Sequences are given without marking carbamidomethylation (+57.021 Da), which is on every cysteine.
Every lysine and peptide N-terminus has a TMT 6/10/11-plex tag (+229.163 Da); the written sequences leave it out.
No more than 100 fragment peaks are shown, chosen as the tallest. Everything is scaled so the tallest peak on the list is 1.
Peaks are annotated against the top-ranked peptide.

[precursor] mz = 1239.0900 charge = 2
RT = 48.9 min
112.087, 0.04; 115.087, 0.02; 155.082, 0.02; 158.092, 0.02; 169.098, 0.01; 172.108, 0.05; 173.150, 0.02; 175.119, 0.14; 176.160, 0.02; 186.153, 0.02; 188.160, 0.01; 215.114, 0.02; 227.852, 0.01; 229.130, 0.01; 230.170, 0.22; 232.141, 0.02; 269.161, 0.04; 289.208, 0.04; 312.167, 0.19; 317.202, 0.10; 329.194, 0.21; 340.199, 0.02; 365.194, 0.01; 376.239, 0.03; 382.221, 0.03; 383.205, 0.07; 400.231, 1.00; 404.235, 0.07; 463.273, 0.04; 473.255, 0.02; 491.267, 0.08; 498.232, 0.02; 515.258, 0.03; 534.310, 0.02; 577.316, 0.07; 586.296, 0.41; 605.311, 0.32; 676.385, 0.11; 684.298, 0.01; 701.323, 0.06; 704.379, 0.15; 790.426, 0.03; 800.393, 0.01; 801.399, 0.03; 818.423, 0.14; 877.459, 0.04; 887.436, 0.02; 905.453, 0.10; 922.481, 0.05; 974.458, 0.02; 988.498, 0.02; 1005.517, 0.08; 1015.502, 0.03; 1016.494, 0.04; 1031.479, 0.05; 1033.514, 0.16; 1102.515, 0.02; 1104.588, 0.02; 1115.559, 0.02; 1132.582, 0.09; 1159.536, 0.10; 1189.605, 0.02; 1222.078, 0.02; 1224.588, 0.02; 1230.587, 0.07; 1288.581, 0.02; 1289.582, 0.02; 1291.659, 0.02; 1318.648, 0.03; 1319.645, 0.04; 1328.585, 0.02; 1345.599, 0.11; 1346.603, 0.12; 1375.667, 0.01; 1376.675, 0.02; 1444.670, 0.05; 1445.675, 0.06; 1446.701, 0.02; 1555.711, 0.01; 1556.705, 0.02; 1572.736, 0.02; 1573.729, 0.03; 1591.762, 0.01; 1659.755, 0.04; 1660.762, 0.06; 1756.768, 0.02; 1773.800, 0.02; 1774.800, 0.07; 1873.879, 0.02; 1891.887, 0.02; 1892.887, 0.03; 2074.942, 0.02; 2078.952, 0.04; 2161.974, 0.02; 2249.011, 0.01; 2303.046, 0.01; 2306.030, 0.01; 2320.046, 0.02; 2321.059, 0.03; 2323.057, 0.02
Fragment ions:
y1 +R	175.119
y2 +G	232.141
y3 +P	329.194
y4 +A	400.231
y5 +D	515.258
y6 +A	586.296
y7 +D	701.323
y8 +V	800.393
y10 +SS	974.458
y11 +G	1031.479
y12 +A	1102.515
y13 +G	1159.536
y14 +E	1288.581
y15 +G	1345.599
y16 +V	1444.670
y17 +Q	1572.736
y18 +S	1659.755
y19 +N	1773.800
b1 +S	317.202
b2 +S	404.235
b3 +S	491.267
b4 +N	605.311
b5 +V	704.379
b6 +N	818.423
b7 +S	905.453
b8 +Q	1033.514
b9 +V	1132.582
b10 +G	1189.605
b11 +E	1318.648
b12 +G	1375.667
b13 +A	1446.701
b18	1891.887
b23	2303.046
y1-NH3	158.092
y2-NH3	215.114
y3-NH3	312.167
y4-H2O	382.221
y4-NH3	383.205
y5-NH3	498.232
y7-NH3	684.298
y15-NH3	1328.585
y17-NH3	1555.711
y19-NH3	1756.768
b3-H2O	473.255
b6-NH3	801.399
b8-H2O	1015.502
b8-NH3	1016.494
b9-NH3	1115.559
b15-NH3	1573.729
b16-NH3	1660.762
b18-H2O	1873.879
a1	289.208
a2	376.239
a3	463.273
a4	577.316
a5	676.385
a6	790.426
a7	877.459
a8	1005.517
a9	1104.588
prec-NH3²⁺	1230.587
int. PG	155.082
int. AP	169.098
Imm-R-NH3	112.087
cleaved tag	230.170
y14 13C	1289.582
b11 13C	1319.645
y15 13C	1346.603
b12 13C	1376.675
y16 13C	1445.675
y17-NH3 13C	1556.705
b18 13C	1892.887
Top candidate: SSSNVNSQVGEGAGSSVDADAPGR
Confidence: secure
Calculated monoisotopic mass: 2476.1629 Da | Bond coverage: 22 of 23 | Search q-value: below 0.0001 | Source protein: Proteasomal ubiquitin receptor ADRM1 homolog (Rpn13, Q7K2G1) | Location: 217-240 | Species: Drosophila melanogaster | Order taken from the database: none

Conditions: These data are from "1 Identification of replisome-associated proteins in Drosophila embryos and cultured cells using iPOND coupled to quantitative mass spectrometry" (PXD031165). The sample comes from Drosophila melanogaster. Sample conditions: extract: iPOND streptavidin pull-down of EdU-labelled nascent chromatin; multiplexed conditions: EdU pulse and thymidine chase replicates. Enzymatic digestion was performed using trypsin. Fragment ions were generated by HCD.